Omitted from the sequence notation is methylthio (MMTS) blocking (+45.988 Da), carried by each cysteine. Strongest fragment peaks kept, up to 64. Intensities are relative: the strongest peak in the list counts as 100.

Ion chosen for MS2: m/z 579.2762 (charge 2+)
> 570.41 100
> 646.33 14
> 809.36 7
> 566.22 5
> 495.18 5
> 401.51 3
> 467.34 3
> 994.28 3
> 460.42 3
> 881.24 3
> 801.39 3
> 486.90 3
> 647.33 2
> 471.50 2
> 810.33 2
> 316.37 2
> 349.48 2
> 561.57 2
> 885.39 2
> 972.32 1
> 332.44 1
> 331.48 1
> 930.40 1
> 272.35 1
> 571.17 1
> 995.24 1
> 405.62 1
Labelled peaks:
y_4: 460.42
y_6: 646.33
y_8^2+: 486.90
b_4-NH3: 495.18
b_5-NH3: 566.22
b_8-NH3: 881.24
b_9-NH3: 994.28
p-H2O^2+: 570.41
y_6 isotope: 647.33
b_9-NH3 isotope: 995.24
Peptide: QGYYADEAIK (high)
Molecular formula: C52H76N12O18; Calculated mass: 1156.5401 Da; Intensity explained: 79%; Cleavages seen: 3 of 9; Protein: Myosin tail domain-containing protein (BEMITA_LOCUS10627, A0A9P0ADE7); Location: 207-216; Neutral mass: 1156.538 Da; Stretches of unproven order: Q1-G2, A5-D6, E7-K10

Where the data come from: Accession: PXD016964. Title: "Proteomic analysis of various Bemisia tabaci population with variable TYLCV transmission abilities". The sample originates from Bemisia tabaci. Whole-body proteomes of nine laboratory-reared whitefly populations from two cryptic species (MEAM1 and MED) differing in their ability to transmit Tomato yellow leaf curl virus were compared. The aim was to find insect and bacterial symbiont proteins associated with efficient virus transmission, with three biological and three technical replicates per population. Conditions of this sample: material: whole adult insects; medium: cotton seedlings. The enzyme used for digestion was trypsin. What were the spectra measured on? LTQ Orbitrap Velos. Expect fragment mass errors of up to 0.5 m/z.